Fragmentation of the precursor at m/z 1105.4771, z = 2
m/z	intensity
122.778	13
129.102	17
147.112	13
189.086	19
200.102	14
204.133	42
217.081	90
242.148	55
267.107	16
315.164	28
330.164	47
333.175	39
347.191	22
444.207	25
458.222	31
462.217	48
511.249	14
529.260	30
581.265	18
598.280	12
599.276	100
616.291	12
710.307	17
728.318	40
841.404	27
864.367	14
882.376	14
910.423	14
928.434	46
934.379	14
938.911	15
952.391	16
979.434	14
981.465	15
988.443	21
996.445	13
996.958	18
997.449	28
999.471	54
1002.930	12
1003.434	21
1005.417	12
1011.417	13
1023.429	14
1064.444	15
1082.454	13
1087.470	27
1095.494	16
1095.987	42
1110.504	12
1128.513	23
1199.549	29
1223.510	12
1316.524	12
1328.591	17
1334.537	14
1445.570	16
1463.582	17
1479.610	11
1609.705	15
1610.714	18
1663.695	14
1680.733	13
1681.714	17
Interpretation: SELQASLEEAEASLEHEEGK and an aluminium ion in place of three protons (+23.958 Da), position not fixed by the fragments (0.90)
Source protein: Myosin-4 (Myh4, Q5SX39) | Residues: 1542-1561 | Observed mass: 2208.940 Da
Annotation:
122.778	13	none
129.102	17	y1-H2O
147.112	13	y1
189.086	19	a2
200.102	14	internal QA
204.133	42	y2
217.081	90	b2
242.148	55	internal LQ
267.107	16	internal EH
315.164	28	y3-H2O
330.164	47	b3
333.175	39	y3
347.191	22	none
444.207	25	y4-H2O
458.222	31	b4
462.217	48	y4
511.249	14	b5-H2O
529.260	30	b5
581.265	18	y5-H2O
598.280	12	b6-H2O
599.276	100	y5
616.291	12	b6
710.307	17	y6-H2O
728.318	40	y6
841.404	27	y7
864.367	14	b8-H2O
882.376	14	b8
910.423	14	y8-H2O
928.434	46	y8
934.379	14	none
938.911	15	none
952.391	16	none
979.434	14	none
981.465	15	y9-H2O
988.443	21	y18-H2O++
996.445	13	none
996.958	18	none
997.449	28	y18++
999.471	54	y9
1002.930	12	none
1003.434	21	none
1005.417	12	none
1011.417	13	b9
1023.429	14	b19-H2O++
1064.444	15	b10-H2O
1082.454	13	b10
1087.470	27	none
1095.494	16	none
1095.987	42	none
1110.504	12	y10-H2O
1128.513	23	y10
1199.549	29	y11
1223.510	12	none
1316.524	12	none
1328.591	17	y12
1334.537	14	none
1445.570	16	none
1463.582	17	y13-H2O
1479.610	11	none
1609.705	15	none
1610.714	18	none
1663.695	14	y15-H2O
1680.733	13	none
1681.714	17	y15

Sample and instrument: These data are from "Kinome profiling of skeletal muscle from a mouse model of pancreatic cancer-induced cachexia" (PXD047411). The sample comes from Mus musculus. Experimental condition: strain: C57BL/6J; material: quadriceps muscle; extract: multiplexed kinase inhibitor bead enrichment. Digestion was done with trypsin. Recorded with HCD fragmentation (instrument: Q Exactive HF).